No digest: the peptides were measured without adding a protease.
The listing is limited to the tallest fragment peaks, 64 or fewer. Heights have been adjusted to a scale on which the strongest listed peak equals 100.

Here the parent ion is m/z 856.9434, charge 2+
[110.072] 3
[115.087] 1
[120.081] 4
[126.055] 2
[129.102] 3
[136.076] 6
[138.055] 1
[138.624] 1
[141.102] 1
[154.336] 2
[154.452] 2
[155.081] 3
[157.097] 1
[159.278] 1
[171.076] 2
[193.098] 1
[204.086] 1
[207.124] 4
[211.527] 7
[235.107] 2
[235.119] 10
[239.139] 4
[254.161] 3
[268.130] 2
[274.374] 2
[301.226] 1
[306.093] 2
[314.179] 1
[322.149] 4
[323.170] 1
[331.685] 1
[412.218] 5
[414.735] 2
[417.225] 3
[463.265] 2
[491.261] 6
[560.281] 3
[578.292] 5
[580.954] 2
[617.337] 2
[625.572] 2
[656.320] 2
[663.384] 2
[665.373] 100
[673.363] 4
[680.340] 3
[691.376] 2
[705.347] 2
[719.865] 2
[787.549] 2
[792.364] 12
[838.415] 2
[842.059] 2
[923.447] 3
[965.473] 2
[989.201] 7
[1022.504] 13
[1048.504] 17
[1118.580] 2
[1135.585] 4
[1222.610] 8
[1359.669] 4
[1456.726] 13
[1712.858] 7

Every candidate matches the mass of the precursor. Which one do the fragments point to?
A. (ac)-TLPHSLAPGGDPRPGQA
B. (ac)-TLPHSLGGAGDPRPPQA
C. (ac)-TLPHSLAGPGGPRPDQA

Answer B: (ac)-TLPHSLGGAGDPRPPQA. A count of matched b and y ions gives 10 for A, 13 for B and 9 for C.

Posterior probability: 99%
Peak assignments: Imm-H (110.072); internal PH-28 (207.124); internal PH (235.119); b(2)-18 (239.139); internal PR (254.161); internal PHS (322.149); internal PPQ (323.170); y(4) (412.218); a(4) (463.265); b(4) (491.261); b(5)-18 (560.281); b(5) (578.292); a(6) (663.384); y(6) (665.373); b(6)-18 (673.363); y(14)^2+ (680.340); b(6) (691.376); y(15)-18^2+ (719.865); y(10) (965.473); y(11) (1022.504); b(11) (1048.504); y(12) (1135.585); y(13) (1222.610); y(14) (1359.669); y(15) (1456.726); prec (1712.858)